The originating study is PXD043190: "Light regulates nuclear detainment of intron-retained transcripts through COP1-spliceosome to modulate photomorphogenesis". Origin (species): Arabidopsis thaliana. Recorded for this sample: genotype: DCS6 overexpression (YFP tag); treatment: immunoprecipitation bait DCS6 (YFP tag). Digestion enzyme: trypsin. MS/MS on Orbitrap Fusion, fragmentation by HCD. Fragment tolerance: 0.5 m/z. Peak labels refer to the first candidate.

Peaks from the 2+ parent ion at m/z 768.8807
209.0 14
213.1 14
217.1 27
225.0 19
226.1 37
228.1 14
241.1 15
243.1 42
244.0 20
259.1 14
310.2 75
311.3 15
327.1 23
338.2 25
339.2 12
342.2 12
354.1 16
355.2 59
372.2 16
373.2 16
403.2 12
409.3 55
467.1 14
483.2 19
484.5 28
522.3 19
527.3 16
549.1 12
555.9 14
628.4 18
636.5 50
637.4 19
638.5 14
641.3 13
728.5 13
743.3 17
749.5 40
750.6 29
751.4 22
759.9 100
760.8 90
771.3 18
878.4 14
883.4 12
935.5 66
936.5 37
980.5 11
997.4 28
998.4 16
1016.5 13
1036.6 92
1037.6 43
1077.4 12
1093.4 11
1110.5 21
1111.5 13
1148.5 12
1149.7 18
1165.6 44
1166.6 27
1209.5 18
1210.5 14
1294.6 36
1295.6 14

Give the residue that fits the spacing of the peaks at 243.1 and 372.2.
Observed difference: 129.1. Matching residue: glutamate (E). Residue mass: 129.0.

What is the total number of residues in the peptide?
13 residues.

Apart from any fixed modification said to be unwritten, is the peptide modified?
No, none.

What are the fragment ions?
y2 +YK 310.2
y3 +V 409.3
y4 +I 522.3
y5 +N 636.5
y6 +I 749.5
y7 +E 878.4
y8 +G 935.5
y9 +T 1036.6
y10 +E 1165.6
y11 +E 1294.6
b2 +QN 243.1
b3 +E 372.2
b2-18 225.0
b2-17 226.1
b3-18 354.1
b3-17 355.2
b4-18 483.2
b6-18 641.3
b7-17 771.3
b8-18 883.4
b9-18 997.4
b10-18 1110.5
b11-18 1209.5
parent-18^2 759.9
y5 13C 637.4
y8 13C 936.5
y9 13C 1037.6
y10 13C 1166.6
b11-18 13C 1210.5
y11 13C 1295.6

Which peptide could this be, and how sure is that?
QNEETGEINIVYK
How sure: 99%
Lower-ranked matches: -

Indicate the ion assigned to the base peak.
That peak, m/z 759.9, is parent-18^2: the whole peptide after loss of water.

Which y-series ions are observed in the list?
y2, y3, y4, y5, y6, y7, y8, y9, y10 and y11.

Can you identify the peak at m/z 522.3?
m/z 522.3 is labelled y4, which refers to the last 4 residues (IVYK), charge 1+.